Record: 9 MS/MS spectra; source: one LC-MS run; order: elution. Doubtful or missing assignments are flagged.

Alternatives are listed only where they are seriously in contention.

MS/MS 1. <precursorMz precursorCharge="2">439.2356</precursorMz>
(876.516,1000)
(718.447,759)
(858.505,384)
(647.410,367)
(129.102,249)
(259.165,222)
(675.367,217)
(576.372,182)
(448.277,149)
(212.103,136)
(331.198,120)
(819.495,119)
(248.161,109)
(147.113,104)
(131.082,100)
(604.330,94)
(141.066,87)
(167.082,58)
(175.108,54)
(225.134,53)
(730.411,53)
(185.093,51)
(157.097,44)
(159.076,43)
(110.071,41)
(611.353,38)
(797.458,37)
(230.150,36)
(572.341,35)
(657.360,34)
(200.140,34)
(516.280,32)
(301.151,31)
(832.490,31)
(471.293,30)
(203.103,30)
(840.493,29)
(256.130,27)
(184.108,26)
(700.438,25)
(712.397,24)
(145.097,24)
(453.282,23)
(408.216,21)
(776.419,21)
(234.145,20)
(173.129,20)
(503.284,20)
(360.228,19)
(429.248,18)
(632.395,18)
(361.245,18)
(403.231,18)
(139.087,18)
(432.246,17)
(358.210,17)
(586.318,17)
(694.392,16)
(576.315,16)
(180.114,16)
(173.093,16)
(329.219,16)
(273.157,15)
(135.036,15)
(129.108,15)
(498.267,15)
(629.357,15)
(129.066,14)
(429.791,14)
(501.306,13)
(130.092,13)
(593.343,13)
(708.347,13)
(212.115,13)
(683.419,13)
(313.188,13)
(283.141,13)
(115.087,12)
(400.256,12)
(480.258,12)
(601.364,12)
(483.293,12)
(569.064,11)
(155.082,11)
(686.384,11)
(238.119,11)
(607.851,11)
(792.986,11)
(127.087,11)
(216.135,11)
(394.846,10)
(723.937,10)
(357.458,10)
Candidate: TTATATPSK
Est. probability: 90%
Close rivals: nothing close
Fragment ions: 129.10 is y1-H2O+, 147.11 is y1+, 175.11 is a2+, 185.09 is b2-H2O+, 203.10 is b2+, 216.14 is y2-H2O+, 234.15 is y2+, 256.13 is b3-H2O+, 313.19 is y3-H2O+, 331.20 is y3+, 432.25 is y4+, 503.28 is y5+, 586.32 is y6-H2O+, 604.33 is y6+, 657.36 is y7-H2O+, 675.37 is y7+, 776.42 is y8+

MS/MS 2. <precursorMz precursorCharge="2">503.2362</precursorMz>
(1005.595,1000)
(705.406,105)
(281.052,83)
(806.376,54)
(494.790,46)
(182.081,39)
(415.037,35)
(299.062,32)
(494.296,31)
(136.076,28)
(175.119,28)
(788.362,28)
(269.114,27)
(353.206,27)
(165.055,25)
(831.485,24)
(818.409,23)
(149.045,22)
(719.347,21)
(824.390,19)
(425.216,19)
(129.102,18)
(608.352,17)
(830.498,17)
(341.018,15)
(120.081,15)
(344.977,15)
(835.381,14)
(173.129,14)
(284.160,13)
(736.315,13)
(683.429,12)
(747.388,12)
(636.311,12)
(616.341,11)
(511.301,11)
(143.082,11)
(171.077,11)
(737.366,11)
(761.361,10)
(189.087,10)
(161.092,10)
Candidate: ISHSPNTSY
Est. probability: 90%
Close rivals: nothing close
Fragment ions: 136.08 is Imm-Y, 173.13 is a2+, 182.08 is y1+, 269.11 is y2+, 425.22 is b4+, 636.31 is b6+, 719.35 is b7-H2O+, 737.37 is b7+, 806.38 is b8-H2O+, 824.39 is b8+

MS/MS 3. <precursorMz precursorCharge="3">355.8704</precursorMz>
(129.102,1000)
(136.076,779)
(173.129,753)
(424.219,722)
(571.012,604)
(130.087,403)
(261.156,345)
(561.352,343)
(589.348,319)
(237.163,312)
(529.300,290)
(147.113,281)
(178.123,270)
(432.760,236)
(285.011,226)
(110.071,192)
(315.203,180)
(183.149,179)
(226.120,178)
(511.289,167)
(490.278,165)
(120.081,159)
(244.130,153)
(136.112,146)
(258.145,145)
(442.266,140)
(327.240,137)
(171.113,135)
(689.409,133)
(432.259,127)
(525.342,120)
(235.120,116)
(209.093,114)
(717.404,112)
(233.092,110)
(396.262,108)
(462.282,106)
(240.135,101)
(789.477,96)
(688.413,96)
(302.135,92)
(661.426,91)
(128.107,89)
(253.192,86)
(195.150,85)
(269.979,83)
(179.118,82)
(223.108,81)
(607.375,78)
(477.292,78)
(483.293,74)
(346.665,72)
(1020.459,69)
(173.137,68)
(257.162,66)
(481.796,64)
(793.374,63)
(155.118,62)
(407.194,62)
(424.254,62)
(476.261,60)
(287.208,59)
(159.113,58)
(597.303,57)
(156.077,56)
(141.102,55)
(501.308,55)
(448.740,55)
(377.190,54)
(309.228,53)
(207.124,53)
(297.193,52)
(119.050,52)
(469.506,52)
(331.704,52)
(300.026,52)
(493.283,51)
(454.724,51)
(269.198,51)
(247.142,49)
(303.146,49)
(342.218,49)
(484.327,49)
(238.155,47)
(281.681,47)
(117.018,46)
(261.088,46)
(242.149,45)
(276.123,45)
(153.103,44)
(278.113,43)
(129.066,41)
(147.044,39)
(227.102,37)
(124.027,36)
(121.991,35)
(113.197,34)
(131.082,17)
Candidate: KVVDSLYNK
Est. probability: 99%
Close rivals: nothing close
Fragment ions: 129.10 is y1-H2O+, 130.09 is y1-NH3+, 131.08 is y2++, 136.08 is Imm-Y, 147.11 is y1+, 155.12 is b3-H2O++, 244.13 is y2-NH3+, 261.16 is y2+, 302.14 is internal VDS, 309.23 is b3-H2O+, 327.24 is b3+, 407.19 is y3-NH3+, 424.22 is y3+, 424.25 is b4-H2O+, 442.27 is b4+, 501.31 is a5+, 511.29 is b5-H2O+, 529.30 is b5+

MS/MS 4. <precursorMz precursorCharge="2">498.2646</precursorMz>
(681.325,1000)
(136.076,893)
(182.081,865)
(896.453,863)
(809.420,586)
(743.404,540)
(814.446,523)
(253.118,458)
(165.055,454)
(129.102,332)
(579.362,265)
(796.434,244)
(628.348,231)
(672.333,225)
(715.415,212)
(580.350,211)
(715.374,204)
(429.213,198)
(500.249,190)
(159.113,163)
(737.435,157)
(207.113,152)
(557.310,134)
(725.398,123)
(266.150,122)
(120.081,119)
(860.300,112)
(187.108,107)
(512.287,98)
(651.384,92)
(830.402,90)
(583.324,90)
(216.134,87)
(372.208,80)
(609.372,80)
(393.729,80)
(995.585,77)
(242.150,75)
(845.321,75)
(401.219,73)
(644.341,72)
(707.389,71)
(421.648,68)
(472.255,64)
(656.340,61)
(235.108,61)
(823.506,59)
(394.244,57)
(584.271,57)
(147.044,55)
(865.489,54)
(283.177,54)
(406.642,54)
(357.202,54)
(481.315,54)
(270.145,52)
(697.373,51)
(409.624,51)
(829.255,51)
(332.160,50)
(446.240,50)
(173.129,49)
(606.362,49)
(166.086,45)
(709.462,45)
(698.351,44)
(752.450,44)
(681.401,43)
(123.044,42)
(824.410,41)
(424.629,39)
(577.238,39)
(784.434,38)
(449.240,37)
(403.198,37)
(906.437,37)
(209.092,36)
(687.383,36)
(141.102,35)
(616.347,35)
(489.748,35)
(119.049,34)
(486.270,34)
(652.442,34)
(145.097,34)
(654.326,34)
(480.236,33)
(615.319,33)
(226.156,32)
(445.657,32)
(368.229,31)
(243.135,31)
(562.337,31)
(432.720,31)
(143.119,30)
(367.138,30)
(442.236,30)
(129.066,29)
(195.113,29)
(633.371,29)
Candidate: VSKPPAYAY
Est. probability: 99%
Close rivals: nothing close
Fragment ions: 136.08 is Imm-Y, 159.11 is a2+, 182.08 is y1+, 187.11 is b2+, 195.11 is internal PP, 216.13 is internal SK, 226.16 is internal KP, 235.11 is y2-H2O+, 253.12 is y2+, 266.15 is internal PPA, 332.16 is internal PAY, 372.21 is b7++, 394.24 is b4-H2O+, 403.20 is internal PAYA, 429.21 is internal PPAY, 489.75 is prec-NH3++, 500.25 is internal PPAYA, 562.34 is b6-H2O+, 580.35 is b6+, 584.27 is y5+, 681.33 is y6+, 715.42 is a7+, 725.40 is b7-H2O+, 743.40 is b7+, 796.43 is b8-H2O+, 809.42 is y7+, 814.45 is b8+, 896.45 is y8+

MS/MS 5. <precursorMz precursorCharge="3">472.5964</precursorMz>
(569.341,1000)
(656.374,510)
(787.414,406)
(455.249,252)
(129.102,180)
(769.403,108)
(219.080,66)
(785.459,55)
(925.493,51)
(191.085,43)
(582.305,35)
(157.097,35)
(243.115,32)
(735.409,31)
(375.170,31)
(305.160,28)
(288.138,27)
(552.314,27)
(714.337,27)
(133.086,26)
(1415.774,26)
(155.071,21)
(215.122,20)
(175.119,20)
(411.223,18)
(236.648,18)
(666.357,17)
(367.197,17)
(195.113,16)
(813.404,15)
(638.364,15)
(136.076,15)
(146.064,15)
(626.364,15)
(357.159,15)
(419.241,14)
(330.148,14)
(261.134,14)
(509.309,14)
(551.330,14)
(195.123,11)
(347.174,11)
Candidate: RVYYVSEKIMK
Est. probability: 70%
Close rivals: nothing close
Fragment ions: 129.10 is y1-H2O+, 136.08 is Imm-Y, 419.24 is b3+, 582.31 is b4+, 735.41 is y6+, 1415.77 is prec+
Probable second peptide in the scan: GVMSPPLSR, charge 2, m/z 472.26; its peaks: 157.10 is b2+, 175.12 is y1+, 288.14 is b3+, 375.17 is b4+, 569.34 is y5+, 656.37 is y6+, 787.41 is y7+

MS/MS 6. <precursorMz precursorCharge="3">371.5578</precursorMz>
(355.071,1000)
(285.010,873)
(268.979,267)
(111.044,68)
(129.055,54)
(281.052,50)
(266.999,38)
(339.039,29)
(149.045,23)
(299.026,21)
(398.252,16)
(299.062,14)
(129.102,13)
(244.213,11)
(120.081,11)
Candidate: RIQPPLGFGK
Est. probability: 60%
Close rivals: nothing close
Fragment ions: 120.08 is Imm-F, 129.10 is y1-H2O+, 398.25 is b3+

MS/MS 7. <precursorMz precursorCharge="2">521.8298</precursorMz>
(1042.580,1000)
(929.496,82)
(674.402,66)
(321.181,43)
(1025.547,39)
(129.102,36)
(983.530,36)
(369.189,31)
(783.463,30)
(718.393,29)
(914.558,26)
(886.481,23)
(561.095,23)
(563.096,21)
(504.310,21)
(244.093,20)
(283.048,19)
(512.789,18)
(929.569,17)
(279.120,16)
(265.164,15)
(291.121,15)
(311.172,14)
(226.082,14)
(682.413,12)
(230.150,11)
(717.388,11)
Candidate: KPTEILTKL
Est. probability: 90%
Close rivals: nothing close
Fragment ions: 682.41 is b6+, 783.46 is b7+, 914.56 is y8+

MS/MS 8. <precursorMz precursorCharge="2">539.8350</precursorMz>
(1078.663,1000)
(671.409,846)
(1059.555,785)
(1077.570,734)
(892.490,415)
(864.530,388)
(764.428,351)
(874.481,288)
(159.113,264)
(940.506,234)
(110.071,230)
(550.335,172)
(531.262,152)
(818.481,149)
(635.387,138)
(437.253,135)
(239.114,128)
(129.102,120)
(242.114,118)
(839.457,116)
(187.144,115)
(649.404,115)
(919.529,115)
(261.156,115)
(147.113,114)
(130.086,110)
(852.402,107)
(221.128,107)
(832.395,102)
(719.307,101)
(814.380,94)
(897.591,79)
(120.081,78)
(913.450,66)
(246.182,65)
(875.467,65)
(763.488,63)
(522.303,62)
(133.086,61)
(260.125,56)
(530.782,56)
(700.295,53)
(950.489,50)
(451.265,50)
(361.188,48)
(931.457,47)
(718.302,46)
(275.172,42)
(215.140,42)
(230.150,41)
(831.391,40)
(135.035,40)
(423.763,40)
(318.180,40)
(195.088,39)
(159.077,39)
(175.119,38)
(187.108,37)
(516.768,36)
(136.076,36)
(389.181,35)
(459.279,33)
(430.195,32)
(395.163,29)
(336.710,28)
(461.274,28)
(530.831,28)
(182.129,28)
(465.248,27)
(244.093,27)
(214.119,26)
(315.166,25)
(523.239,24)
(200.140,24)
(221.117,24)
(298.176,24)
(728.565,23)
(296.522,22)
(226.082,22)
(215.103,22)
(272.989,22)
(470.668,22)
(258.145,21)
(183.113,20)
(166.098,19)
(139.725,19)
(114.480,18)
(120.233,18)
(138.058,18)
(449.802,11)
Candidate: TLTKIALRY
Est. probability: 90%
Close rivals: nothing close
Fragment ions: 136.08 is Imm-Y, 187.14 is a2+, 215.14 is b2+, 298.18 is b3-H2O+, 423.76 is y7-H2O++, 451.27 is y3+, 522.30 is y4+, 530.83 is prec-H2O++, 635.39 is y5+, 763.49 is y6+, 864.53 is y7+, 897.59 is b8+, 1078.66 is prec+
Probable second peptide in the scan: SVQDVIYVR, charge 2, m/z 539.80; its peaks: 175.12 is y1+, 187.11 is b2+, 315.17 is b3+, 430.20 is b4+, 437.25 is y3+, 550.34 is y4+, 649.40 is y5+, 764.43 is y6+, 892.49 is y7+

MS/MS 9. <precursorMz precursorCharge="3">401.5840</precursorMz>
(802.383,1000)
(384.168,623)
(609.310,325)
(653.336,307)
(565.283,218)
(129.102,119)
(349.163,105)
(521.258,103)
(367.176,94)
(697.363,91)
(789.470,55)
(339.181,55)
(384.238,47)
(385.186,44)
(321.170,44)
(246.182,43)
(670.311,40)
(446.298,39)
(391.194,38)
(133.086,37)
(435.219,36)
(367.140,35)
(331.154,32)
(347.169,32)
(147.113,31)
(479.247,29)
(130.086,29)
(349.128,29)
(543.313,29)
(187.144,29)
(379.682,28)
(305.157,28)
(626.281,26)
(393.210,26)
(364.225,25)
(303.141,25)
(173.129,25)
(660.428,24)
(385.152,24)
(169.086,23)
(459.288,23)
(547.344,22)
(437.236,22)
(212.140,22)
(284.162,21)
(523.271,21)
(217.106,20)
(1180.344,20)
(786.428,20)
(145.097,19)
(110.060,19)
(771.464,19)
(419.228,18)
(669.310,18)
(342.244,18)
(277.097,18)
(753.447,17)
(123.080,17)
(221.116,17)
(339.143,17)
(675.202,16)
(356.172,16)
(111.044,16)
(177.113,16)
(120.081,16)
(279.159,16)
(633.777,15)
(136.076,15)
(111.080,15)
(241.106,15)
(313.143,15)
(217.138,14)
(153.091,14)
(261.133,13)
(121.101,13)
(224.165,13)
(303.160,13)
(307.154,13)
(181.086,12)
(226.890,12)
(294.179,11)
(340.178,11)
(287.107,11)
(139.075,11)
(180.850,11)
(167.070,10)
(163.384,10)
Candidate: ATLKELTSLVK
Est. probability: 90%
Close rivals: nothing close
Fragment ions: 129.10 is y1-H2O+, 130.09 is y1-NH3+, 145.10 is a2+, 147.11 is y1+, 246.18 is y2+, 446.30 is y4+, 459.29 is y8++, 543.31 is b5+, 547.34 is y5+, 660.43 is y6+, 771.46 is y7-H2O+, 789.47 is y7+

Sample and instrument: Sample from Homo sapiens. Recorded for this sample: material: primary tumor tissue (colon); clinical group: colorectal adenocarcinoma; extract: HLA class I peptides (W6/32 immunoprecipitation). Prep note: protease digestion skipped. The peptides were measured on Orbitrap Ascend.